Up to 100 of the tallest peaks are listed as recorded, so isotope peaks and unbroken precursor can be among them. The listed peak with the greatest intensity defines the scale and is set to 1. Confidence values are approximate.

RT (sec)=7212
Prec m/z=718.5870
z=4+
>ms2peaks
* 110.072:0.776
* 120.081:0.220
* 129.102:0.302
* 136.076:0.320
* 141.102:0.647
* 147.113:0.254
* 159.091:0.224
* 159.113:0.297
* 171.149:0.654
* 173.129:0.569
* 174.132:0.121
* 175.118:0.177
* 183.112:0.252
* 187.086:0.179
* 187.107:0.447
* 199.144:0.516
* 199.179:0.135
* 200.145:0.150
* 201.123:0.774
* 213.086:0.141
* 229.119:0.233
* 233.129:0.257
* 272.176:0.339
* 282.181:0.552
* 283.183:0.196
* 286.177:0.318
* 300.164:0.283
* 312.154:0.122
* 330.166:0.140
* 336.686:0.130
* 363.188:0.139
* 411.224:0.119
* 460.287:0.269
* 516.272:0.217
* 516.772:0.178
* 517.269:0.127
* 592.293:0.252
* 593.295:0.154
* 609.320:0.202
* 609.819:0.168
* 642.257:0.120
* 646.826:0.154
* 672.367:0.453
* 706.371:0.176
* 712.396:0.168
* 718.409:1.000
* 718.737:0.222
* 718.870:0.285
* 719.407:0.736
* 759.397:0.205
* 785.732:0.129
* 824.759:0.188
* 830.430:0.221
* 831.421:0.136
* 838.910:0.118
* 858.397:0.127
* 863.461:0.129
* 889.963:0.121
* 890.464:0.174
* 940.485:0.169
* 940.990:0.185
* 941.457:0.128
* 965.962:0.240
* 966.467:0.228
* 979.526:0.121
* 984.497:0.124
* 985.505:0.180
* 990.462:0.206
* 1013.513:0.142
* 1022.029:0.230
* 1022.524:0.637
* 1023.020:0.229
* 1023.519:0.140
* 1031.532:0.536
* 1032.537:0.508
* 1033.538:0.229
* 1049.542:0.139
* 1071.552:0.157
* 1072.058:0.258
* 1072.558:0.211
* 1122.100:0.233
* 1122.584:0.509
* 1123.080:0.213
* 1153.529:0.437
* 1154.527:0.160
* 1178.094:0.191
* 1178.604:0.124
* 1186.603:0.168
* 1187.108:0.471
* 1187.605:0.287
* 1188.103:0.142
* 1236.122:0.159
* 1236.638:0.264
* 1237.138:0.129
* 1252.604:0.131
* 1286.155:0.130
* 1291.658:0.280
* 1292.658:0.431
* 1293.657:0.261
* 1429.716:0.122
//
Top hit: LWLEDHM[+15.9949]PEALMHVYC[+57.0215]ASPDLATR [fairly confident, 90%] / LWLEDHMPEALM[+15.9949]HVYC[+57.0215]ASPDLATR [doubtful, 5%]
Too few site-determining ions to place the modification firmly.
Theoretical neutral mass: 2870.3190 Da
Bond coverage: 9 of 23
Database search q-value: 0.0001
Protein: Platelet glycoprotein IX (Gp9, O88186)
Protein's organism: Mus musculus
Neutral mass: 2870.319 Da
Marked peaks (top candidate):
175.12,y1
460.29,y4
672.37,y6
336.69,y6++
759.40,y7
830.43,y8
990.46,y9
1153.53,y10
1252.60,y11
965.96,y17++
272.18,a2
110.07,imm H
136.08,imm Y
159.09,imm W
966.47,y17++ M+1
1154.53,y10 M+1
Likely interfering peptide: ISVVVETVYTHVLHPYPTQITQSEK, 4+, precursor 717.88. Ions: y1 147.11, b2 201.12, y3 363.19, y5 592.29, y9 1031.53, y11 1291.66

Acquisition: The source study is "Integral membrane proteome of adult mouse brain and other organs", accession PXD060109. Sample source (organism): Mus musculus. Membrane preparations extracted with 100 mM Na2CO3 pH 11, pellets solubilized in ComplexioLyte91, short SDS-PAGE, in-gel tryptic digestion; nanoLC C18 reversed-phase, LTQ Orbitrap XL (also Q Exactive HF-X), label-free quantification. Protein cleavage by trypsin.